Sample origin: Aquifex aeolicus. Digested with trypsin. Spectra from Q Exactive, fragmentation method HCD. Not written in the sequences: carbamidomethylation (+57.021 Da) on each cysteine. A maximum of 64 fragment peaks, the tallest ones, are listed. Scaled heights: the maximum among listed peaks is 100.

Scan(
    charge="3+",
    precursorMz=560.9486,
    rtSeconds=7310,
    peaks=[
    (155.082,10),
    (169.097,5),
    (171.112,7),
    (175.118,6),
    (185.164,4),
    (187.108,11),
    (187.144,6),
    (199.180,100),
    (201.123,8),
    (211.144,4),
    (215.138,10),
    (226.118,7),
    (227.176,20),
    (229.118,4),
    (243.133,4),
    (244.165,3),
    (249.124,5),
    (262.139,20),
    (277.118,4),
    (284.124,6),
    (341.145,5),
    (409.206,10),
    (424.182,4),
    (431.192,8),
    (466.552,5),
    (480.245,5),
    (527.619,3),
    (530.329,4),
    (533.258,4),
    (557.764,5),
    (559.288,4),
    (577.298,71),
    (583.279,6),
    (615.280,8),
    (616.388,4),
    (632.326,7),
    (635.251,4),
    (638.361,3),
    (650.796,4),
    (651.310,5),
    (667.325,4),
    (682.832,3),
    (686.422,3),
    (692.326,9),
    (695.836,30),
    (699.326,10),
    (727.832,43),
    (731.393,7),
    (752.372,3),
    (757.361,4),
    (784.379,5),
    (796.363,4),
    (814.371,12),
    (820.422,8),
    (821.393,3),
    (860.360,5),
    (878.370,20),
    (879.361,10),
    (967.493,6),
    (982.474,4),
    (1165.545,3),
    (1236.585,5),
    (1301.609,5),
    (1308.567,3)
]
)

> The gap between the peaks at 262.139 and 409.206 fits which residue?
Between the peaks lies a gap of 147.067, matching phenylalanine (F), for which the residue mass is 147.068.

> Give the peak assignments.
y2 +DK (262.139), y3 +F (409.206), y4 +A (480.245), y5 +P (577.298), y6 +D (692.326), y7 +K (820.422), y8 +F (967.493), y9++ +M[Oxidation] (557.764), y10++ +D (615.280), y11++ +A (650.796), y12++ +P (699.326), y12+++ (466.552), y13++ +G (727.832), y14++ +I (784.379), b2 +LI (227.176), y5-H2O (559.288), y10-CH4SO (1165.545), y10-CH4SO++ (583.279), y11-CH4SO (1236.585), y12-CH4SO++ (667.325), y13-CH4SO++ (695.836), a2 (199.180), internal GP (155.082), internal PA (169.097), internal IG (171.112), internal GPA (226.118), internal PAD (284.124), internal GPAD (341.145), internal DPAF (431.192)

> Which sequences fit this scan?
LIGPADM[Oxidation]FKDPAFDK
Confidence in the match: 99%